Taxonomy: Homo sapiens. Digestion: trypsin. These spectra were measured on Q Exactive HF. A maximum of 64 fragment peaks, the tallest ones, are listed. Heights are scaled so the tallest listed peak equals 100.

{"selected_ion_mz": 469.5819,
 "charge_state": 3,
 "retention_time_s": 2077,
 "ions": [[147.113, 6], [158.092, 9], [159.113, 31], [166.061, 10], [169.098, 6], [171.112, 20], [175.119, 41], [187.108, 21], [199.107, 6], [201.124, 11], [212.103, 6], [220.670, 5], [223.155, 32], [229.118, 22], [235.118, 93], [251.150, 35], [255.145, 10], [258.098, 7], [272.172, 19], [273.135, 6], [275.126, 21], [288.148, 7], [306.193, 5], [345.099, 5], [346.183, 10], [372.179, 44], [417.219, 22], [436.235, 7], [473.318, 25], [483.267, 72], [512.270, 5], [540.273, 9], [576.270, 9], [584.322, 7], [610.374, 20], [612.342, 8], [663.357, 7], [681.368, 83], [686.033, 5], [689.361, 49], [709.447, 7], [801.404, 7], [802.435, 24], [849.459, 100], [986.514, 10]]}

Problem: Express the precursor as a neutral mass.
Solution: 1405.724 Da; that is (m/z − 1.00728) times 3.

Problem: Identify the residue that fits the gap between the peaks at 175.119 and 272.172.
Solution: The gap amounts to 97.053; the matching residue is proline (P) at residue mass 97.053.

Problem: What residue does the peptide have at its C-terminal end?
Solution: The residue is arginine (R).

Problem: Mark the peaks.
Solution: 175.119 is y1 +R, 272.172 is y2 +P, 483.267 is y4 +PN, 681.368 is y6 +PT, 849.459 is y8 +PA, 986.514 is y9 +H, 187.108 is b2 +VS, 158.092 is y1-NH3, 255.145 is y2-NH3, 663.357 is y6-H2O, 169.098 is b2-H2O, 540.273 is b5-H2O, 159.113 is a2, 171.112 is PT-CO internal, 199.107 is PT internal, 212.103 is PN internal, 235.118 is PH internal, 275.126 is HH internal, 372.179 is PHH internal

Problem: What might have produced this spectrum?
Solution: VSPHHPAPTPNPR 99%

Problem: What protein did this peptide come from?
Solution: Runt-related transcription factor 1 (RUNX1, Q01196), residues 211 to 223.

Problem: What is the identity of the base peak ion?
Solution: m/z 849.459 is assigned as y8, that is, the last 8 residues (PAPTPNPR), charge 1+.